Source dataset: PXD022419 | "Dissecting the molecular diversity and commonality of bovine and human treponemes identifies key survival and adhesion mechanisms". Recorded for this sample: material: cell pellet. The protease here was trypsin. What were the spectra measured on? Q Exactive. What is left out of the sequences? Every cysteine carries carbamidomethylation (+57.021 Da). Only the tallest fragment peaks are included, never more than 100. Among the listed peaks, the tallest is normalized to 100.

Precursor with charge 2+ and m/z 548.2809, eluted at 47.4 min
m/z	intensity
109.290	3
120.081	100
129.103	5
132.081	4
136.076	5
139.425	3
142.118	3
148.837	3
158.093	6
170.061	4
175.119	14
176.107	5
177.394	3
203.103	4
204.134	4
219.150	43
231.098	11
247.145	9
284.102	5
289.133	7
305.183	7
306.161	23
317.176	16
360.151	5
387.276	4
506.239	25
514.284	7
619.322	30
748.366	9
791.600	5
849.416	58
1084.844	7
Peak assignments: 175.119 (y1 +R); 306.161 (y2 +M); 506.239 (y4 +AE); 619.322 (y5 +I); 748.366 (y6 +E); 849.416 (y7 +T); 247.145 (b2 +VF); 158.093 (y1-NH3); 289.133 (y2-NH3); 219.150 (a2); 203.103 (internal-TE-CO); 231.098 (internal-TE); 120.081 (Imm-F)
Interpretation: VFTEIAEMR
How sure: 99%
Mods: none; Chemical formula: C48H78N12O15S; Calculated mass: 1094.5430 Da; Mass error: +3.8 ppm; Backbone bonds with an ion: 6 of 8; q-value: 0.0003; From protein: LemA family protein (HMPREF9195_01831, A0AA87TED7)